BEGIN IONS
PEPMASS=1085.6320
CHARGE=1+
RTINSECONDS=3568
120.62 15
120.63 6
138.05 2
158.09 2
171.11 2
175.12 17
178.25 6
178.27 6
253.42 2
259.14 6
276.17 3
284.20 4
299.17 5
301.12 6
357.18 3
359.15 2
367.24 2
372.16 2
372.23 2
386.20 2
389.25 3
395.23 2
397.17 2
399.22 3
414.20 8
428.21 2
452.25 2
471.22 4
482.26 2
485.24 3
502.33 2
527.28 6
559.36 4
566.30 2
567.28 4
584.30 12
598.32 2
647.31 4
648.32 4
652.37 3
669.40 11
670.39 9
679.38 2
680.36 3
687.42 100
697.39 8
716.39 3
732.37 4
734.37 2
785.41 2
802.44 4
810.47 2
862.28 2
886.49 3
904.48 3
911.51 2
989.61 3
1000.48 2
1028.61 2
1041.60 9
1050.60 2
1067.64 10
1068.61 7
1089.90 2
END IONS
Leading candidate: AVIDQGLITR
Estimated probability: 99%
Other contenders: nothing close
Formula: C47H84N14O15
Error: +0.6 ppm
Protein's organism: Homo sapiens
Measured neutral mass: 1084.625 Da
Stretches of unproven order: A1-V2
Peak identities:
175.12 → y1
276.17 → y2
389.25 → y3
502.33 → y4
559.36 → y5
687.42 → y6
802.44 → y7
171.11 → b2
284.20 → b3
399.22 → b4
527.28 → b5
584.30 → b6
697.39 → b7
810.47 → b8
911.51 → b9
669.40 → y6-H2O
670.39 → y6-NH3
785.41 → y7-NH3
566.30 → b6-H2O
567.28 → b6-NH3
679.38 → b7-H2O
680.36 → b7-NH3
1067.64 → prec-H2O
1068.61 → prec-NH3
299.17 → QGL internal
301.12 → DQG internal
357.18 → IDQ internal
414.20 → IDQG internal

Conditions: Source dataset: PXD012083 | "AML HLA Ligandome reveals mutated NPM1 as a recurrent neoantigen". In terms of species, the sample is from Homo sapiens. The sample: clinical group: acute myeloid leukemia; extract: HLA-bound peptides (immunoprecipitation). No enzymatic digestion preceded the measurement of these peptides. Fragmented using HCD.